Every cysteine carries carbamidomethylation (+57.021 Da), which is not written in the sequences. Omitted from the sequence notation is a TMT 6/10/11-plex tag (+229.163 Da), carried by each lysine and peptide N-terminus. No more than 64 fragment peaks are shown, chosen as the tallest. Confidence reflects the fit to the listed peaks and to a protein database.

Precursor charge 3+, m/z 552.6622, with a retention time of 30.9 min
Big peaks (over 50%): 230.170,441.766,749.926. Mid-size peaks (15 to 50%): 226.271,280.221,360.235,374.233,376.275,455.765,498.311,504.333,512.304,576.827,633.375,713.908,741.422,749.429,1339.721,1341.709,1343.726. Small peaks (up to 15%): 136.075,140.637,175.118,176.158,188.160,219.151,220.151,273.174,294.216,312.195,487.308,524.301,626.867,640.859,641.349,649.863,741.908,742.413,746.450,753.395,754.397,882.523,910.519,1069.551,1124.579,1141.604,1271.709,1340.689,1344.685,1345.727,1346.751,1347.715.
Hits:
  KCYLEQK, probability 99%
Chemical formula: C66[13C]12H129N14[15N]3O19S; Error: -2.2 ppm; Intensity explained: 35%; Cleavages seen: 6 of 6; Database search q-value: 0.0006; Taxon: Homo sapiens
Assigned peaks:
136.075	imm Y
230.170	cleaved tag
294.216	b1^2+
374.233	b2^2+
376.275	y1
455.765	b3^2+
487.308	y2-17
504.333	y2
512.304	b4^2+
576.827	b5^2+
633.375	y3
640.859	b6^2+
882.523	a3
910.519	b3
1069.551	y6

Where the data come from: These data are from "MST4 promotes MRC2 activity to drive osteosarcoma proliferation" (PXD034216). Biological source: Homo sapiens. Sample conditions: strain: SaOS-2; material: osteosarcoma cells; tmt mix: MST4 overexpression and empty vector control, three replicates each. Protease used: trypsin. Mass spectrometer Orbitrap Fusion, fragmentation HCD.